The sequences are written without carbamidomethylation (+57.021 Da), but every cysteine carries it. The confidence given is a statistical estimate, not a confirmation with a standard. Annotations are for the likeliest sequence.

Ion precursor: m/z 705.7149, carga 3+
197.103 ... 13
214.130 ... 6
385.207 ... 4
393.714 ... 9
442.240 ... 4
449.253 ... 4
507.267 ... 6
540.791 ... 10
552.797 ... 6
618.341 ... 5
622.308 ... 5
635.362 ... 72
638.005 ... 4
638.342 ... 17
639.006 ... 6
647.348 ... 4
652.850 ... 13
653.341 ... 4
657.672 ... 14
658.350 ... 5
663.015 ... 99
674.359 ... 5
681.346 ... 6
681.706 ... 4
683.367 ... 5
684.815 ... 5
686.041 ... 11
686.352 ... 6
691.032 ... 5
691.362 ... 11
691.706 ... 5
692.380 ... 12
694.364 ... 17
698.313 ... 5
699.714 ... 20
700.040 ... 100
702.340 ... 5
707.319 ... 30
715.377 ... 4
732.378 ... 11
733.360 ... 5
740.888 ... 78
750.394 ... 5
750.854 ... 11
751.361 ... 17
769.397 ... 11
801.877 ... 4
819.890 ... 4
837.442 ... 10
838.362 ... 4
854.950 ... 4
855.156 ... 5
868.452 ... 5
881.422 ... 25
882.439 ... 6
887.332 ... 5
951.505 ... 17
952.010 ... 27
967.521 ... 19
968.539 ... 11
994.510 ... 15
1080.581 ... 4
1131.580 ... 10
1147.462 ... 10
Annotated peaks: 635.362 (y(5)); 750.394 (y(6) +D); 881.422 (y(7) +M); 994.510 (y(8) +I); 1131.580 (y(9) +H); 837.442 (y(14)++); 951.505 (y(16)++ +VE); 214.130 (b(2) +GR); 442.240 (b(4) +VE); 393.714 (b(7)++ +TSR); 683.367 (b(12)++); 740.888 (b(13)++ +D); 618.341 (y(5)-NH3); 732.378 (y(6)-H2O); 733.360 (y(6)-NH3); 197.103 (b(2)-NH3); 769.397 (b(7)-NH3); 385.207 (b(7)-NH3++); 868.452 (b(8)-NH3); 967.521 (b(9)-NH3); 552.797 (b(10)-NH3++); 699.714 (precursor-H2O+++); 700.040 (precursor-NH3+++); 952.010 (y(16)++ isotope)
Best hit: GRVETSRVVHIMDFQRGK (90%)
Calculated mass: 2114.1167 Da
From protein: Matrin-3 (MATR3, P43243)
Protein positions: 392-409
Protein's organism: Homo sapiens
Observed mass: 2114.123 Da

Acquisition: Species sampled: Homo sapiens. Sample details: strain: U2OS; treatment: hydroxyurea; time: 2 h; extract: His10-SUMO-2 conjugate purification (denaturing). Digested with trypsin. How were the ions fragmented? By HCD.